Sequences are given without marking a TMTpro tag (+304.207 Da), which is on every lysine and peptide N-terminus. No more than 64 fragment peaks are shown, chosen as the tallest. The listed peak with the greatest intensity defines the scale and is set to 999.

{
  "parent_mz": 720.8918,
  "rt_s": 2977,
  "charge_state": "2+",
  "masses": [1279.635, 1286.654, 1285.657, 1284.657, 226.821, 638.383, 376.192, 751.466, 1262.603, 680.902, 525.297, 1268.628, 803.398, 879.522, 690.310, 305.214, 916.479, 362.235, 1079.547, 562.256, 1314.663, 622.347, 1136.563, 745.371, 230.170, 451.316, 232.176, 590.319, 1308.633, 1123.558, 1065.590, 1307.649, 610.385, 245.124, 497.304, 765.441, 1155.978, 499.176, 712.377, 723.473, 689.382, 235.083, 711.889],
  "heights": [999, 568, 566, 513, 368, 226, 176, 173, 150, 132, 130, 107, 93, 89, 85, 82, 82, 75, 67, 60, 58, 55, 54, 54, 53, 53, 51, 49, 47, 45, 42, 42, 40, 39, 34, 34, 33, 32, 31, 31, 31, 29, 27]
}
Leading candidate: GYLIQGENSR - 99%
Share of listed intensity explained: 28%
Bonds covered: 6 of 9
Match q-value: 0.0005
Species: Bdellovibrio bacteriovorus
Interpreted peaks: 245.124 [y2-NH3], 305.214 [whole tag], 362.235 [b1], 376.192 [y3], 497.304 [a2], 525.297 [b2], 562.256 [y5], 610.385 [a3], 638.383 [b3], 690.310 [y6], 711.889 [precursor-H2O²⁺], 712.377 [precursor-NH3²⁺], 723.473 [a4], 751.466 [b4], 803.398 [y7], 879.522 [b5], 916.479 [y8], 1065.590 [b7], 1079.547 [y9]

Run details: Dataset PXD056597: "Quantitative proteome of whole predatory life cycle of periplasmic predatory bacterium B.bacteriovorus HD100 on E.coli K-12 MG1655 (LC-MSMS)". Sample organism: Bdellovibrio bacteriovorus HD100. Sample conditions: strain: HD100 and K-12 MG1655; material: cell pellet; genotype: wild type; medium: Ca/HEPES buffer. The peptides come from proteins digested with trypsin. Spectra from Orbitrap Fusion Lumos.